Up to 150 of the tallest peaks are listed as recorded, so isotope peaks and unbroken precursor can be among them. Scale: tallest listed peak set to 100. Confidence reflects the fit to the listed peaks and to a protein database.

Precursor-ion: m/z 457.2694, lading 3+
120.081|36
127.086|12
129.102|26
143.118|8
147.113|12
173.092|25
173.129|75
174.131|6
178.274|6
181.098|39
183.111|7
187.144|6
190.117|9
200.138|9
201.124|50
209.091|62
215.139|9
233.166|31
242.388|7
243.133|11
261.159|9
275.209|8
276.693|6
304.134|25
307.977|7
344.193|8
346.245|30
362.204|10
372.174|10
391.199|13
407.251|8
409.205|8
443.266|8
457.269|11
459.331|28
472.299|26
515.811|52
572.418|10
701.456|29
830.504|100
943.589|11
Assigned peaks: 129.102 = y1-H2O | 147.113 = y1 | 173.129 = LS-CO internal | 174.131 = LS-CO internal isotope | 200.138 = AK internal | 201.124 = LS internal | 209.091 = b2-H2O | 215.139 = LE-CO internal | 243.133 = LE internal | 275.209 = y2 | 346.245 = y3 | 409.205 = b4-H2O | 457.269 = parent^3 | 459.331 = y4 | 472.299 = y8^2 | 515.811 = y9^2 | 572.418 = y5 | 701.456 = y6 | 830.504 = y7 | 943.589 = y8
Ranking:
1. EPLSLEELLAKK | confident, 99%
Modifications: none | Elemental formula: C62H108N14O20 | Theoretical neutral mass: 1368.7864 Da | Bonds covered: 9 of 11 | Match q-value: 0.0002 | Order not fixed by the main ion series: E1-L3

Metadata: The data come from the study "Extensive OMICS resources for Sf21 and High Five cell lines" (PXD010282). Organisms in this study: Spodoptera frugiperda and Trichoplusia ni. Sample details: strain: High Five; material: cells; extract: tryptic peptides, high pH reversed-phase prefractionated; method: MaxQuant Andromeda peak list, HCD FTMS. The digesting enzyme was trypsin. Fragments with a clear isotope pattern were recalculated as singly charged ions.